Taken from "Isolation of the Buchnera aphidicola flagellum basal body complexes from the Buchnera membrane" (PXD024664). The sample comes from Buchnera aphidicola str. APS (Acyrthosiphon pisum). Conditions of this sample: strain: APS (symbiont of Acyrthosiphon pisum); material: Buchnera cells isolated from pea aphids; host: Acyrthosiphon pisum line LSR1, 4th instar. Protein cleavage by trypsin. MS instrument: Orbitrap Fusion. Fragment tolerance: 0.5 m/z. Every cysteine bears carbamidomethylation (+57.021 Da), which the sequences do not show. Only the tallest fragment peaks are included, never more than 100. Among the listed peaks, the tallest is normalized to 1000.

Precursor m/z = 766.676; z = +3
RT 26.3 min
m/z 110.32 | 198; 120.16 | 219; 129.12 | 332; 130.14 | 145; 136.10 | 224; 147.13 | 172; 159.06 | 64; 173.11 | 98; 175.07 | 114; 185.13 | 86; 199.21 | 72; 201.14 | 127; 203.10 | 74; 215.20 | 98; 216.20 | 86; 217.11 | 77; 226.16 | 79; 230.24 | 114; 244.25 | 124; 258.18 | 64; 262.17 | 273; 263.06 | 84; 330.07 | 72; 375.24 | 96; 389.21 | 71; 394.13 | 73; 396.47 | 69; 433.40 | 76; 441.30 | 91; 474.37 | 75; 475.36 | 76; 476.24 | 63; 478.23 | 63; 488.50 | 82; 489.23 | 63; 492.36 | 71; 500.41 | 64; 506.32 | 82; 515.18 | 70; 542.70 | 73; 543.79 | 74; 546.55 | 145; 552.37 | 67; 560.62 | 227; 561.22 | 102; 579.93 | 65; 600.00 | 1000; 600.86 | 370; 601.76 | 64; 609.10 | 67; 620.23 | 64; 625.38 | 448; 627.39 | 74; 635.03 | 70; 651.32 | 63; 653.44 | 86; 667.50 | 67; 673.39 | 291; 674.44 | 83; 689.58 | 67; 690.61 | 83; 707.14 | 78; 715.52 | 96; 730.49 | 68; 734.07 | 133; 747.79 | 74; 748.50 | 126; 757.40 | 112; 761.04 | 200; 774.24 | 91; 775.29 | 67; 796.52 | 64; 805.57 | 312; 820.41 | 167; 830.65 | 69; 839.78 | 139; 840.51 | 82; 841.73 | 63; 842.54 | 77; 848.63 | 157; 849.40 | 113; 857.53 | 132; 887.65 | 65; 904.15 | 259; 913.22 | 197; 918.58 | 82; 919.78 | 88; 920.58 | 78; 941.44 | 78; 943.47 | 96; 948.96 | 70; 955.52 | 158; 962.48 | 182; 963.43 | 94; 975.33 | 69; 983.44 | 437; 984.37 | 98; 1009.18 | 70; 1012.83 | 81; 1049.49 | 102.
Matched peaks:
147.13 y1
262.17 y2
375.24 y3
474.37 y4
918.58 y8
1049.49 y9
258.18 b2
673.39 b6
820.41 b7
983.44 b8
561.22 b9²⁺
625.38 b10²⁺
747.79 b12²⁺
805.57 b13²⁺
913.22 b15²⁺
962.48 b16²⁺
129.12 y1-H2O
230.24 a2
761.04 prec-H2O³⁺
120.16 immonium F
136.10 immonium Y
674.44 b6 M+1
984.37 b8 M+1
Top candidate: TREGNDFYHEMNDSQVLDK (99%)
Calculated mass: 2297.0019 Da; Bonds covered: 13 of 18; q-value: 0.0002; Measured neutral mass: 2297.006 Da; Order taken from the database: T1-R2, E3-D6, S14-Q15